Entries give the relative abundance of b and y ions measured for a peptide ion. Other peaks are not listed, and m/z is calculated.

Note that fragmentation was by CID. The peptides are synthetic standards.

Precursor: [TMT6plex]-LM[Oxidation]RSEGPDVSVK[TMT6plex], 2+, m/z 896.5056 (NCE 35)
m/z=661.445 height=100 id=y4
m/z=1131.567 height=50 id=b8
m/z=930.546 height=38 id=y7
m/z=376.276 height=25 id=y1
m/z=862.465 height=25 id=b5
m/z=562.376 height=12 id=y3

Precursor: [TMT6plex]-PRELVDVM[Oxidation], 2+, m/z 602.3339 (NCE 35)
m/z=470.277 height=100 id=b6++
m/z=519.811 height=22 id=b7++
m/z=412.763 height=3 id=b5++
m/z=824.519 height=3 id=b5
m/z=939.546 height=3 id=b6
m/z=1038.615 height=3 id=b7

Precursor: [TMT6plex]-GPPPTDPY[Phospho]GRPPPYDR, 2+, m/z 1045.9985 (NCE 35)
m/z=794.425 height=100 id=b6
m/z=1297.573 height=57 id=y10
m/z=1200.520 height=16 id=y9
m/z=902.906 height=9 id=y15++
m/z=744.367 height=8 id=y6
m/z=958.943 height=8 id=b15++
m/z=1916.878 height=8 id=b15
m/z=854.380 height=7 id=y14++
m/z=1347.630 height=6 id=b10
m/z=384.244 height=1 id=b2
m/z=679.398 height=1 id=b5

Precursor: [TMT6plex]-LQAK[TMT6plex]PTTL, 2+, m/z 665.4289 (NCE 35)
m/z=450.308 height=100 id=b4++
m/z=599.882 height=51 id=b7++
m/z=987.604 height=40 id=y7
m/z=549.358 height=30 id=b6++
m/z=899.608 height=28 id=b4
m/z=343.254 height=27 id=b1
m/z=471.313 height=25 id=b2
m/z=859.545 height=23 id=y6
m/z=788.508 height=18 id=y5
m/z=542.350 height=16 id=b3
m/z=431.250 height=8 id=y4
m/z=498.834 height=5 id=b5++
m/z=394.758 height=2 id=y5++
m/z=494.305 height=2 id=y7++
m/z=233.150 height=1 id=y2

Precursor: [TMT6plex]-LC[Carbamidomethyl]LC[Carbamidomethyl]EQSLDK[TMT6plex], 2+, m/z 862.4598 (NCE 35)
m/z=1348.644 height=100 id=b9
m/z=376.276 height=85 id=y1
m/z=905.442 height=29 id=b5
m/z=1381.665 height=29 id=y9
m/z=1108.551 height=28 id=y7
m/z=691.419 height=26 id=y4
m/z=503.285 height=24 id=b2
m/z=1033.501 height=24 id=b6
m/z=819.477 height=18 id=y5
m/z=1221.635 height=16 id=y8
m/z=343.254 height=15 id=b1
m/z=491.303 height=15 id=y2
m/z=616.369 height=15 id=b3
m/z=776.400 height=15 id=b4
m/z=1120.533 height=14 id=b7
m/z=948.520 height=13 id=y6
m/z=1233.617 height=11 id=b8
m/z=604.387 height=10 id=y3
m/z=474.764 height=7 id=y6++

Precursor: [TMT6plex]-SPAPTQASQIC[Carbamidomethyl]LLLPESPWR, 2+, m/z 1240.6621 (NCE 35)
m/z=771.378 height=100 id=y6
m/z=1709.946 height=47 id=b14
m/z=545.283 height=33 id=y4
m/z=884.462 height=33 id=y7
m/z=1596.862 height=30 id=b13
m/z=1996.032 height=23 id=y17
m/z=1270.661 height=21 id=y10
m/z=1598.836 height=18 id=y13
m/z=1210.663 height=15 id=b10
m/z=485.292 height=12 id=b3
m/z=997.547 height=12 id=y8
m/z=1097.579 height=12 id=b9
m/z=1383.745 height=12 id=y11
m/z=1483.778 height=12 id=b12
m/z=1669.873 height=12 id=y14
m/z=1082.565 height=10 id=y19++
m/z=882.488 height=8 id=b7
m/z=1110.631 height=8 id=y9
m/z=1370.694 height=8 id=b11
m/z=811.451 height=7 id=b6
m/z=1511.804 height=7 id=y12
m/z=998.520 height=6 id=y17++
m/z=1936.041 height=6 id=b16
m/z=969.520 height=5 id=b8
m/z=458.251 height=4 id=y3
m/z=683.393 height=4 id=b5
m/z=1797.932 height=3 id=y15
m/z=674.326 height=2 id=y5
m/z=1898.979 height=2 id=y16

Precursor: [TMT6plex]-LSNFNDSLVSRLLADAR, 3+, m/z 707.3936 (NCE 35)
m/z=938.012 height=100 id=b15++
m/z=246.156 height=47 id=y2
m/z=600.857 height=23 id=y11++
m/z=920.468 height=17 id=b6
m/z=845.947 height=3 id=y15++
m/z=973.531 height=3 id=b16++

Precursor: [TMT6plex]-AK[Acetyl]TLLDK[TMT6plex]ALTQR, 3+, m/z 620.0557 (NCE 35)
m/z=473.306 height=100 id=y6++
m/z=913.556 height=37 id=b6
m/z=727.971 height=28 id=b9++
m/z=671.429 height=26 id=b8++
m/z=842.524 height=23 id=b11++
m/z=779.480 height=13 id=y11++
m/z=778.495 height=12 id=b10++
m/z=635.910 height=9 id=b7++
m/z=685.445 height=8 id=b4
m/z=694.427 height=8 id=y10++
m/z=572.361 height=7 id=b3
m/z=471.313 height=6 id=b2
m/z=588.346 height=5 id=y5
m/z=798.529 height=5 id=b5
m/z=530.819 height=4 id=y7++
m/z=587.361 height=4 id=y8++
m/z=945.604 height=4 id=y6
m/z=301.207 height=3 id=b1
m/z=404.225 height=3 id=y3
m/z=643.903 height=3 id=y9++
m/z=286.684 height=2 id=b3++
m/z=517.309 height=2 id=y4
m/z=1060.631 height=2 id=y7
m/z=303.178 height=1 id=y2
m/z=1173.715 height=1 id=y8

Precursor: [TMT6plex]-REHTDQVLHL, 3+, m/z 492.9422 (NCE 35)
m/z=604.833 height=100 id=b8++
m/z=434.727 height=48 id=b5++
m/z=548.291 height=35 id=b7++
m/z=673.362 height=18 id=b9++
m/z=269.161 height=12 id=y2
m/z=498.757 height=11 id=b6++
m/z=481.313 height=4 id=y4
m/z=609.372 height=4 id=y5
m/z=382.245 height=2 id=y3
m/z=386.271 height=2 id=b1
m/z=481.756 height=2 id=y8++

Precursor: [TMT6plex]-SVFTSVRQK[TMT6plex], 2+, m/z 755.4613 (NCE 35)
m/z=1094.652 height=100 id=y7
m/z=947.584 height=72 id=y6
m/z=504.334 height=59 id=y2
m/z=416.271 height=56 id=b2
m/z=376.276 height=50 id=y1
m/z=563.339 height=47 id=b3
m/z=846.536 height=47 id=y5
m/z=660.435 height=44 id=y3
m/z=1006.588 height=44 id=b7
m/z=317.202 height=41 id=b1
m/z=1193.720 height=34 id=y8
m/z=664.387 height=31 id=b4
m/z=1134.647 height=31 id=b8
m/z=567.827 height=22 id=b8++
m/z=503.798 height=19 id=b7++
m/z=850.487 height=19 id=b6
m/z=597.364 height=16 id=y8++
m/z=474.295 height=12 id=y6++
m/z=547.830 height=9 id=y7++
m/z=759.504 height=9 id=y4
m/z=380.256 height=6 id=y4++
m/z=423.772 height=6 id=y5++

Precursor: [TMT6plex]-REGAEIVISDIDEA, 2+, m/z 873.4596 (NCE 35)
m/z=764.414 height=100 id=b12++
m/z=650.359 height=83 id=b10++
m/z=828.936 height=41 id=b13++
m/z=706.901 height=12 id=b11++
m/z=549.329 height=9 id=b8++
m/z=984.568 height=9 id=b7
m/z=1097.652 height=9 id=b8
m/z=492.787 height=8 id=b7++
m/z=772.415 height=7 id=b5
m/z=592.845 height=4 id=b9++
m/z=885.499 height=4 id=b6
m/z=1299.711 height=3 id=b10
m/z=386.271 height=2 id=b1
m/z=643.372 height=2 id=b4
m/z=1184.684 height=2 id=b9
m/z=447.209 height=1 id=y4
m/z=762.352 height=1 id=y7
m/z=1412.795 height=1 id=b11

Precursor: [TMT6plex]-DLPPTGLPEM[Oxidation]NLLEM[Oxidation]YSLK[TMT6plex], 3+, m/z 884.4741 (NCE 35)
m/z=864.941 height=100 id=y12++
m/z=923.540 height=99 id=b7
m/z=376.276 height=57 id=y1
m/z=458.281 height=43 id=b2
m/z=576.392 height=32 id=y3
m/z=1015.533 height=32 id=y6
m/z=739.455 height=31 id=y4
m/z=489.360 height=21 id=y2
m/z=816.415 height=21 id=y11++
m/z=753.434 height=19 id=b5
m/z=1097.570 height=18 id=y17++
m/z=810.456 height=15 id=b6
m/z=1128.617 height=14 id=y7
m/z=345.197 height=11 id=b1
m/z=678.376 height=11 id=y9++
m/z=1020.593 height=8 id=b8
m/z=949.994 height=7 id=y14++
m/z=1000.518 height=7 id=y15++
m/z=1523.798 height=6 id=b12
m/z=1149.635 height=4 id=b9
m/z=1355.744 height=4 id=y9
m/z=1636.882 height=4 id=b13
m/z=1241.701 height=3 id=y8
m/z=1410.714 height=3 id=b11
m/z=751.893 height=1 id=y10++
m/z=1296.671 height=1 id=b10

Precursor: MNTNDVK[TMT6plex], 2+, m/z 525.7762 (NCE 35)
m/z=376.276 height=100 id=y1
m/z=475.344 height=33 id=y2
m/z=805.462 height=30 id=y5
m/z=403.234 height=20 id=y5++
m/z=704.414 height=20 id=y4
m/z=460.256 height=17 id=y6++
m/z=576.208 height=17 id=b5
m/z=675.277 height=17 id=b6
m/z=461.181 height=15 id=b4
m/z=590.371 height=15 id=y3
m/z=246.091 height=13 id=b2
m/z=347.138 height=7 id=b3

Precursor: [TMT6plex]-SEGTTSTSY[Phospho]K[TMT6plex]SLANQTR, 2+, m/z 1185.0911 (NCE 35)
m/z=1146.679 height=100 id=y8
m/z=962.472 height=31 id=y15++
m/z=1098.035 height=24 id=b16++
m/z=789.421 height=18 id=y7
m/z=589.305 height=16 id=y5
m/z=446.245 height=13 id=b2
m/z=518.268 height=10 id=y4
m/z=702.389 height=10 id=y6
m/z=705.362 height=10 id=b5
m/z=1026.994 height=9 id=y16++
m/z=790.884 height=8 id=b10++
m/z=1580.761 height=8 id=b10
m/z=1664.821 height=8 id=y12
m/z=792.394 height=7 id=b6
m/z=893.441 height=7 id=b7
m/z=1476.741 height=7 id=y10
m/z=1851.914 height=7 id=b13
m/z=604.314 height=6 id=b4
m/z=503.266 height=5 id=b3
m/z=883.438 height=5 id=y13++
m/z=980.473 height=4 id=b8
m/z=1223.503 height=4 id=b9
m/z=1765.868 height=4 id=y13
m/z=1780.877 height=4 id=b12
m/z=1923.938 height=4 id=y15
m/z=1965.957 height=4 id=b14
m/z=926.461 height=3 id=b13++
m/z=1047.511 height=3 id=b15++
m/z=1389.709 height=3 id=y9
m/z=404.225 height=2 id=y3
m/z=834.400 height=2 id=b11++
m/z=890.942 height=2 id=b12++
m/z=983.482 height=2 id=b14++
m/z=1577.789 height=2 id=y11
m/z=1667.793 height=2 id=b11
m/z=1866.916 height=2 id=y14
m/z=832.914 height=1 id=y12++
m/z=933.962 height=1 id=y14++